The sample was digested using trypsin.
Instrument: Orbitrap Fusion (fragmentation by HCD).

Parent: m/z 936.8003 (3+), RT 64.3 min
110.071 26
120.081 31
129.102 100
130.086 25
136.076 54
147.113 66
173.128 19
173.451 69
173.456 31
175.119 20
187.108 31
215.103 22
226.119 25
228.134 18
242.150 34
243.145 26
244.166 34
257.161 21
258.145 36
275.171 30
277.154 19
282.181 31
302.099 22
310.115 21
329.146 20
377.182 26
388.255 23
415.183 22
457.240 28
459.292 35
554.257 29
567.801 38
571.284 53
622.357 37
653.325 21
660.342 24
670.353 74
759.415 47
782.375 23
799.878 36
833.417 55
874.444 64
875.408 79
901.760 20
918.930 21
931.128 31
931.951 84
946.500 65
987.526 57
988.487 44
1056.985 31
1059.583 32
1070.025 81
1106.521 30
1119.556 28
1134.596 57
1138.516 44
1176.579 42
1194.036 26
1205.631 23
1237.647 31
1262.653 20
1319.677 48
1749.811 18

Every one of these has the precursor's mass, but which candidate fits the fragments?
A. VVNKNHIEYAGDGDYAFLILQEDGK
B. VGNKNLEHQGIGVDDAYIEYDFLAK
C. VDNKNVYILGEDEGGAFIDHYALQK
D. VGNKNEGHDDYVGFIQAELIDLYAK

(C)

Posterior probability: 99%
Annotated peaks: 147.11 y(1) +K, 275.17 y(2) +Q, 388.26 y(3) +L, 459.29 y(4) +A, 622.36 y(5) +Y, 759.42 y(6) +H, 874.44 y(7) +D, 987.53 y(8) +I, 1134.60 y(9) +F, 567.80 y(9)++, 1205.63 y(10) +A, 1262.65 y(11) +G, 1319.68 y(12) +G, 660.34 y(12)++, 782.38 y(14)++ +DE, 1749.81 y(16) +GE, 875.41 y(16)++, 931.95 y(17)++ +L, 988.49 y(18)++ +I, 1070.03 y(19)++ +Y, 1119.56 y(20)++ +V, 1176.58 y(21)++ +N, 215.10 b(2) +VD, 329.15 b(3) +N, 457.24 b(4) +K, 571.28 b(5) +N, 670.35 b(6) +V, 833.42 b(7) +Y, 946.50 b(8) +I, 1059.58 b(9) +L, 129.10 y(1)-H2O, 130.09 y(1)-NH3, 257.16 y(2)-H2O, 258.15 y(2)-NH3, 554.26 b(5)-NH3, 653.33 b(6)-NH3, 187.11 a(2), 931.13 p-NH3+++, 242.15 internal LQ, 243.15 internal NK, 277.15 internal YI, 302.10 internal GED, 377.18 internal NVY, 415.18 internal LGED, 110.07 imm H, 120.08 imm F, 136.08 imm Y